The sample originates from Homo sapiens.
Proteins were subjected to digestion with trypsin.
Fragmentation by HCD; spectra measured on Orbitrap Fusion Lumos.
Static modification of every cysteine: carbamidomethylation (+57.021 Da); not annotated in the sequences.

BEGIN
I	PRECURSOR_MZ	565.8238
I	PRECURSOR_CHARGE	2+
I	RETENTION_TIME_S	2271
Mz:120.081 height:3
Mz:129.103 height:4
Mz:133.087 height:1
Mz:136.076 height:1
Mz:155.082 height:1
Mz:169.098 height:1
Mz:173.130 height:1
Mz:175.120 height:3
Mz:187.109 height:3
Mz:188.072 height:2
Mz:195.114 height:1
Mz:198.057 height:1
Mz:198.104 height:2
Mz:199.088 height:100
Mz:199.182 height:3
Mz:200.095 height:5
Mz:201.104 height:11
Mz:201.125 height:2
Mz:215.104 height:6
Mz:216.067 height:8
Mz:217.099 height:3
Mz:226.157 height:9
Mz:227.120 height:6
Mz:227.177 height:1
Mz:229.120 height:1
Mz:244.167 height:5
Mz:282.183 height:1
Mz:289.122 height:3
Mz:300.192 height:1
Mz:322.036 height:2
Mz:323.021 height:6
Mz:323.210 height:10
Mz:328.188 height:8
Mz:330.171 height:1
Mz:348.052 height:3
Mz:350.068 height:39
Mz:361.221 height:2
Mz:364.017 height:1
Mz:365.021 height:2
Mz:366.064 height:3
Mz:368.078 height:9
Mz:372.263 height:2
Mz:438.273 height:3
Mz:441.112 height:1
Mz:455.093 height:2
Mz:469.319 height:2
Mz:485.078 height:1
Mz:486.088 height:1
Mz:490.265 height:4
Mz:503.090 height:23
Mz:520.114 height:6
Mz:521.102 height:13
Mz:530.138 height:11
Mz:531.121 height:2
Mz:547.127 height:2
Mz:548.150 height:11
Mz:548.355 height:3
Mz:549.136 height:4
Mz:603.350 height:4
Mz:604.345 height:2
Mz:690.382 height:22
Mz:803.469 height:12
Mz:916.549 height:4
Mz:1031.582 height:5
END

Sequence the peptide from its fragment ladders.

The precursor m/z of 565.8238 at charge 2+ translates to a neutral mass of 1129.633 Da.

y series | from C-terminus | start H2O + H+ (19.018):
y1 175.120: +156.102 = R
y3 361.221: +186.101 = maybe S + V; order not shown
y4 490.265: +129.044 = E
y5 603.350: +113.085 = L/I
y6 690.382: +87.032 = S
y7 803.469: +113.087 = L/I
y8 916.549: +113.080 = L/I
y9 1031.582: +115.033 = D
Mass difference, last y ion to MH+: 99.06 = V

For the b series, read from the N-terminus and start from a proton (1.007):
b2 215.104: +214.097 = maybe D + V; order not shown
b3 328.188: +113.084 = L/I

Together the steps give VDLLSLE<186.101>R, with each open stretch written as its mass. I and L are not distinguished.

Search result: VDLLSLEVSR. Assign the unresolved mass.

186.101: VS, 186.100 by calculation
Its calculated mass is 1129.634 Da, and the precursor gives 1129.633.

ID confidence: 99%
Interpreted peaks: 175.120 [y1] | 361.221 [y3] | 490.265 [y4] | 603.350 [y5] | 690.382 [y6] | 803.469 [y7] | 916.549 [y8] | 1031.582 [y9] | 215.104 [b2] | 328.188 [b3] | 187.109 [a2] | 300.192 [a3]